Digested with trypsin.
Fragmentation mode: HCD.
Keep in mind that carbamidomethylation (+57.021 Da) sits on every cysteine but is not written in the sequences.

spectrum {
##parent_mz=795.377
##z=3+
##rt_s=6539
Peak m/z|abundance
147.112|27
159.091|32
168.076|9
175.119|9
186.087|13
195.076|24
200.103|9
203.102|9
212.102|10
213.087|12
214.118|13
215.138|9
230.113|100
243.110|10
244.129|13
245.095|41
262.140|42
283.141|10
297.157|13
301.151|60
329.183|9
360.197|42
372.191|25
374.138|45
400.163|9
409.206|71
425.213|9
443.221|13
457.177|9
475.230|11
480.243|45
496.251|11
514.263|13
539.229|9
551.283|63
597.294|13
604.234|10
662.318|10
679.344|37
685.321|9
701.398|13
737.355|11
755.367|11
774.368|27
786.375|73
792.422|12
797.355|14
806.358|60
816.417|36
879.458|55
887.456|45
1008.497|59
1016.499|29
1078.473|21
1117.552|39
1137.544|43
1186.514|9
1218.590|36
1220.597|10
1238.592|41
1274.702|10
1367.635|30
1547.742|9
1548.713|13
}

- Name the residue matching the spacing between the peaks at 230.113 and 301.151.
  It works out to 71.038, which fits alanine (A) (residue mass 71.037).

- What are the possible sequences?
  TQAAAATASPM[Oxidation]ETEESLQAAFDK
Estimated confidence: 90%

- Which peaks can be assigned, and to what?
  147.112,y1
200.103,int. QA
212.102,b2-H2O
213.087,b2-NH3
214.118,int. AAA
230.113,b2
244.129,y2-H2O
245.095,int. PM[Oxidation]
262.140,y2
283.141,b3-H2O
301.151,b3
329.183,int. SLQ
372.191,b4
374.138,int. PM[Oxidation]E
409.206,y3
425.213,b5-H2O
443.221,b5
480.243,y4
496.251,b6-H2O
514.263,b6
551.283,y5
597.294,b7-H2O
662.318,y6-NH3
679.344,y6
755.367,b9-H2O
774.368,y14-CH4SO++
792.422,y7
797.355,y14-H2O++
806.358,y14++
879.458,y8
1008.497,y9
1137.544,y10
1220.597,y11-H2O
1238.592,y11
1367.635,y12